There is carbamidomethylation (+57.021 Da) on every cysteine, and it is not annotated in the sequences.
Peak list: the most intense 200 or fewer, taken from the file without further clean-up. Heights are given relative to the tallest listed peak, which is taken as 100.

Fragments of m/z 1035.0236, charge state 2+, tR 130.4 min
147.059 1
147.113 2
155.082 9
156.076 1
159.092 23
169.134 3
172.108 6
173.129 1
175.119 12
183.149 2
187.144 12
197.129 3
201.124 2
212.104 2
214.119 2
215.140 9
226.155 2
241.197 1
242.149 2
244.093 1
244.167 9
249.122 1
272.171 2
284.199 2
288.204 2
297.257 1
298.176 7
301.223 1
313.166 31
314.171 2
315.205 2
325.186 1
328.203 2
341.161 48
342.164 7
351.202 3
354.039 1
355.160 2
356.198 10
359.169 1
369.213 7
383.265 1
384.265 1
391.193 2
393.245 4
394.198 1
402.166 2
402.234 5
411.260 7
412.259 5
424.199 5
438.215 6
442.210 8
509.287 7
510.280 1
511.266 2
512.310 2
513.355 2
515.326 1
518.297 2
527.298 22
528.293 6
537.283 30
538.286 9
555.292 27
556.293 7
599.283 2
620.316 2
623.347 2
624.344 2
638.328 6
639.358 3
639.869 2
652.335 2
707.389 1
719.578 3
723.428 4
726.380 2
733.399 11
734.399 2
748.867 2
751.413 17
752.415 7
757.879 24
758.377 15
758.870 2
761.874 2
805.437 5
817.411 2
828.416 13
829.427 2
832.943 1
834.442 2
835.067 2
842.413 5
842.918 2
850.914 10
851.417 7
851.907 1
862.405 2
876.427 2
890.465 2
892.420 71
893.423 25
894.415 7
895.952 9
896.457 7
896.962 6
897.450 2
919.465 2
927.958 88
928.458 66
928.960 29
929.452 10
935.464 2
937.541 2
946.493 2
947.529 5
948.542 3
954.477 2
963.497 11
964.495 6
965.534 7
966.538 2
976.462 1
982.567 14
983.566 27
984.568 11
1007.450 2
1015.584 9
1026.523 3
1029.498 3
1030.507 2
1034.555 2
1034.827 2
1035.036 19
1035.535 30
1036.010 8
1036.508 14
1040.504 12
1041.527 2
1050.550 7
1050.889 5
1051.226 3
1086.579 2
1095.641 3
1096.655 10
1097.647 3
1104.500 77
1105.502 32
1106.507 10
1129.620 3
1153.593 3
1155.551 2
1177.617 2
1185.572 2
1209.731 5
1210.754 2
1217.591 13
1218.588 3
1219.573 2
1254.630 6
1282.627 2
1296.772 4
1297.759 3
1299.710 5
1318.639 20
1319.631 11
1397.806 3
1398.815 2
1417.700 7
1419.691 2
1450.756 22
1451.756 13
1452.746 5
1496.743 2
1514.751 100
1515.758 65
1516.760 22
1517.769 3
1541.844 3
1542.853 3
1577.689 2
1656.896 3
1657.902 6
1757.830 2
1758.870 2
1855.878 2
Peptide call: TLPGWPVTLPDPGM(ox)SLTDR [firm]
Modifications: oxidation on M14
Elemental formula: C92H145N23O29S
Calculated monoisotopic mass: 2068.0299 Da
Error: +1.3 ppm
Share of listed intensity explained: 69%
Cleavages seen: 11 of 18
Protein match: Interferon regulatory factor 3 (IRF3, Q14653)
Position in protein: 237-255
Organism: Homo sapiens
Fragment matches: 155.082: internal PG | 159.092: Imm-W | 173.129: internal VT-CO | 175.119: y1 | 187.144: a2 | 197.129: b2-H2O | 201.124: internal VT | 215.140: b2 | 284.199: a3 | 298.176: internal PVT | 341.161: internal PGW | 342.164: internal PGW iso1 | 351.202: b4-H2O | 369.213: b4 | 391.193: y3 | 411.260: internal PVTL | 438.215: internal PGWP | 527.298: a5 | 537.283: b5-H2O | 538.286: b5-H2O iso1 | 555.292: b5 | 556.293: b5 iso1 | 638.328: internal PGWPVT | 733.399: b7-H2O | 734.399: b7-H2O iso1 | 748.867: y14-H2O^2 | 751.413: b7 | 752.415: b7 iso1 | 757.879: y14^2 | 758.377: y14^2 iso1 | 828.416: y8-CH4SO | 842.413: y15-NH3^2 | 842.918: y15-NH3^2 iso1 | 850.914: y15^2 | 851.417: y15^2 iso1 | 892.420: y8 | 893.423: y8 iso1 | 895.952: y17-CH4SO^2 | 896.457: y17-CH4SO^2 iso1 | 896.962: y17-CH4SO^2 iso2 | 927.958: y17^2 | 928.458: y17^2 iso1 | 928.960: y17^2 iso2 | 947.529: b9-H2O | 1007.450: y9 | 1040.504: y10-CH4SO | 1104.500: y10 | 1105.502: y10 iso1 | 1106.507: y10 iso2 | 1153.593: y11-CH4SO | 1177.617: b11 | 1217.591: y11 | 1218.588: y11 iso1 | 1254.630: y12-CH4SO | 1318.639: y12 | 1319.631: y12 iso1 | 1417.700: y13 | 1450.756: y14-CH4SO | 1451.756: y14-CH4SO iso1 | 1496.743: y14-H2O | 1514.751: y14 | 1515.758: y14 iso1 | 1516.760: y14 iso2 | 1517.769: y14 iso3

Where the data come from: This sample is of Homo sapiens origin. Conditions of this sample: material: glioblastoma cell line cells. The peptide ions were fragmented by HCD.